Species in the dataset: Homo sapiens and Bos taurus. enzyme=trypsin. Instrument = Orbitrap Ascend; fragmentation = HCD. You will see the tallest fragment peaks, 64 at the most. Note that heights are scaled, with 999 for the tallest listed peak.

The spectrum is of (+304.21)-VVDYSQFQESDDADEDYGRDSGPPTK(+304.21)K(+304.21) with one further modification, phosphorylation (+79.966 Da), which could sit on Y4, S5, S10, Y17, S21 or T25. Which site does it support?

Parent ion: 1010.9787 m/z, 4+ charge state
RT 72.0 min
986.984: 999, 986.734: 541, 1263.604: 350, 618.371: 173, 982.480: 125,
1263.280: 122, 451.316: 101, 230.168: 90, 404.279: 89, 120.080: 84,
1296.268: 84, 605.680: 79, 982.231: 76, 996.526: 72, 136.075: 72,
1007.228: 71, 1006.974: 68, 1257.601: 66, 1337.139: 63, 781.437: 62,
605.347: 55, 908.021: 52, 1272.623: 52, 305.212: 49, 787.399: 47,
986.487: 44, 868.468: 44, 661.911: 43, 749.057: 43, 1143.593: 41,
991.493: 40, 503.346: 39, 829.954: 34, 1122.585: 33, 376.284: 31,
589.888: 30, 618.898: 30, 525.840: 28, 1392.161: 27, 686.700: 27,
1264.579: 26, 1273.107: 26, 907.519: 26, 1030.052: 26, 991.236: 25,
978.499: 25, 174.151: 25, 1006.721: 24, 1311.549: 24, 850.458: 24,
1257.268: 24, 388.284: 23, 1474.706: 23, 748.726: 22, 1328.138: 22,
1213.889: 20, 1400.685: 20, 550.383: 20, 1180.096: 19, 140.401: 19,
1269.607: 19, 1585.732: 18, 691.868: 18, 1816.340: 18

Site = S10; peptide = (+304.21)-VVDYSQFQES(+79.97)DDADEDYGRDSGPPTK(+304.21)K(+304.21). The site that agrees with b5 at 868.468, b6 at 996.526 and b7 at 1143.593 is S10 and not S5. Checked against b4 at 781.437, b5 at 868.468 and b6 at 996.526: S10 fits, no fit for Y4. Agreement with y11^3 at 605.347, y13^3 at 686.700 and y15^2 at 1122.585 is found for S10 but not for Y17.

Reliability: 0.99
What each peak is: 120.080 = immonium F, 136.075 = immonium Y, 305.212 = tag ion, 376.284 = a1, 404.279 = b1, 451.316 = y1, 503.346 = b2, 589.888 = y5^2, 605.347 = y11^3, 605.680 = y11^3+i, 618.371 = b3, 661.911 = y7^2, 686.700 = y13^3, 748.726 = y15^3, 749.057 = y15^3+i, 781.437 = b4, 850.458 = b5-18, 868.468 = b5, 907.519 = y11^2, 908.021 = y11^2+i, 986.487 = precursor-98^4, 996.526 = b6, 1006.721 = precursor-17^4, 1006.974 = precursor-17^4+i, 1007.228 = precursor-17^4+2i, 1122.585 = y15^2, 1143.593 = b7, 1180.096 = y16^2, 1400.685 = b9